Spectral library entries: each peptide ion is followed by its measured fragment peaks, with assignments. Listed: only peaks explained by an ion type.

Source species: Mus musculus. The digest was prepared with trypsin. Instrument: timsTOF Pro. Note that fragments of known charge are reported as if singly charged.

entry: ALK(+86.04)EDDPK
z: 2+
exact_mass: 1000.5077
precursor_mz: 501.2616
m_z: [244.1662, 328.2260, 399.2600, 474.2225, 492.2602, 528.3003, 574.2383, 603.2621, 643.3300, 730.3610, 740.3427, 758.3557, 799.3847, 817.3965, 930.4791, 1001.5165]
intensity: [110, 10, 142, 21, 23, 75, 147, 261, 21, 17, 33, 256, 68, 733, 91, 999]
label: ["y2", "int(LK(+86.04))", "b3", "y4", "precursor-H2O^2+", "b4", "int(K(+86.04)EDD)", "y5", "b5", "a6", "b6-H2O", "b6", "y6-H2O", "y6", "y7", "precursor"]
Certainty: highly likely